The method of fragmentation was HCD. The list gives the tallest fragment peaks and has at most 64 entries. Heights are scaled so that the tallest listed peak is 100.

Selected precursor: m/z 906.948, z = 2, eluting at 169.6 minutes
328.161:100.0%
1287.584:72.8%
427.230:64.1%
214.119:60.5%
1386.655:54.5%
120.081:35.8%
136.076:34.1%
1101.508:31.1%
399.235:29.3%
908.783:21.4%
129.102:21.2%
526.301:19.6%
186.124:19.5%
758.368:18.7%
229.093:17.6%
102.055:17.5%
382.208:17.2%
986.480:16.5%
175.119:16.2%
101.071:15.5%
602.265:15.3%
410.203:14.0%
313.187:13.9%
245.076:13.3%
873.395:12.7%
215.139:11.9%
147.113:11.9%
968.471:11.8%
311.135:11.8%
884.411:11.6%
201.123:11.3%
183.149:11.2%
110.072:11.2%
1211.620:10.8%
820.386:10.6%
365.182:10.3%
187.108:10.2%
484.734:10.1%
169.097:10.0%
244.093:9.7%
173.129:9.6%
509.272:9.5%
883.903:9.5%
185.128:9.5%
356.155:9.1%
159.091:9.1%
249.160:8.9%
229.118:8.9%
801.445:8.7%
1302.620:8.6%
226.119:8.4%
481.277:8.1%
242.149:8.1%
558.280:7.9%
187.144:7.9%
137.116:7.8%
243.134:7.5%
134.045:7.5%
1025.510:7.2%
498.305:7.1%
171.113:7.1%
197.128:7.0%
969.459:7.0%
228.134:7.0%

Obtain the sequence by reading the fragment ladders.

Precursor neutral mass is 1811.881 Da (m/z 906.948, charge state 2+).

y ions, from the C-terminus, starting at water plus a proton (19.018):
y1 134.045: +115.027 = D
y ion 602.265: +468.220 = unidentified residues
y ion 758.368: +156.103 = R
y ion 873.395: +115.027 = D
y ion 986.480: +113.085 = L/I
y ion 1101.508: +115.028 = D
y ion 1287.584: +186.076 = W
y ion 1386.655: +99.071 = V
Going from the last y ion to the whole peptide (MH+): 426.23 = unidentified residues

With a proton (1.007) as the starting point, the b ladder from the N-terminus reads:
b2 214.119: +213.112 = a mass that would fit G + R, or N + V
b3 328.161: +114.042 = N
b4 427.230: +99.069 = V
b5 526.301: +99.071 = V
b ion 1211.620: +685.319 = unidentified residues

From these steps alone: [213.112 Da]NVVWDLDR[468.220 Da]D. Read L as L or I.

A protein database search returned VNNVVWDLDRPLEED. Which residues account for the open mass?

213.112 Da is VN, whose residues add up to 213.111.
468.220 Da is PLEE, whose residues add up to 468.222.
Calculated mass 1811.869 Da; observed 1811.881 Da.

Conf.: high, 99%
Assigned peaks: 102.055 = immonium E | 134.045 = y(1) | 159.091 = immonium W | 186.124 = a(2) | 201.123 = internal DL-CO | 214.119 = b(2) | 215.139 = internal LE-CO | 229.093 = internal NN | 229.118 = internal DL | 243.134 = internal LE | 245.076 = y(2)-H2O | 311.135 = b(3)-NH3 | 313.187 = internal NVV | 328.161 = b(3) | 399.235 = a(4) | 410.203 = b(4)-NH3 | 427.230 = b(4) | 484.734 = y(8)-H2O^2 | 498.305 = a(5) | 509.272 = b(5)-NH3 | 526.301 = b(5) | 602.265 = y(5) | 758.368 = y(6) | 873.395 = y(7) | 968.471 = y(8)-H2O | 969.459 = y(8)-NH3 | 986.480 = y(8) | 1101.508 = y(9) | 1211.620 = b(10) | 1287.584 = y(10) | 1386.655 = y(11)